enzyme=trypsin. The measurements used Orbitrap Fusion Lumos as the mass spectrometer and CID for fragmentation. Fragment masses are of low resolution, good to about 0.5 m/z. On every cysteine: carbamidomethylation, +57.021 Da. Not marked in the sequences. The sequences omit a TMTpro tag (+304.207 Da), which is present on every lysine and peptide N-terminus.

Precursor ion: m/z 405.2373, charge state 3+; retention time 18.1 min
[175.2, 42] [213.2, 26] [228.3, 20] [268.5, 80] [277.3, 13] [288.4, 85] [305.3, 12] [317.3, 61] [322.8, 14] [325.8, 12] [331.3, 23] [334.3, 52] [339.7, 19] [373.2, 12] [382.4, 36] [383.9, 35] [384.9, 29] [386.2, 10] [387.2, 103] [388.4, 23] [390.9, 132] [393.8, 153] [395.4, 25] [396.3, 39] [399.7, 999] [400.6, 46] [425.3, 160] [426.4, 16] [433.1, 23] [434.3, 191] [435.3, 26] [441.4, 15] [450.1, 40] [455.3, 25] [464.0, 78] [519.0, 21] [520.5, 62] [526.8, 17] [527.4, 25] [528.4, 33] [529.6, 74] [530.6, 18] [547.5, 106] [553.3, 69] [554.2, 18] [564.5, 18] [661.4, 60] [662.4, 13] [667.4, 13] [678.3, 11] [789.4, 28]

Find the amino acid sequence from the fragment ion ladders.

Taking the precursor at m/z 405.2373 with its charge of 3+, we get a neutral mass of 1212.690 Da.

From the C-terminus, the y series, with water plus one proton (19.018) as its origin:
y1 175.2: +156.2 = R
y2 288.4: +113.2 = L/I
y3 425.3: +136.9 = H
y4 553.3: +128.0 = Q
What is left from the last y ion to MH+: 660.4 = a gap (residues unknown)

b ions read from the N-terminal end; the starting point is a proton (1.007):
b1 434.3: +433.3 = E with the terminal +304.21
b2 547.5: +113.2 = L/I
b3 661.4: +113.9 = N
b4 789.4: +128.0 = Q
What is left from the last b ion to MH+ less water: 406.3 = a gap (residues unknown)

Peptide match ELNQHLR; calc. mass 1212.690 Da. The mass differences alone cannot distinguish L from I.

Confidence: 99%
Peak identities:
ion	m/z
y1	175.2
y3++	213.2
y2	288.4
y5++	334.3
y6++	390.9
b4++	395.4
parent-H2O+++	399.7
y3	425.3
y3 isotope	426.4
b1	434.3
b1 isotope	435.3
b5++	464.0
b6++	520.5
b2	547.5
y4	553.3
y4 isotope	554.2
b3	661.4
b3 isotope	662.4
b4	789.4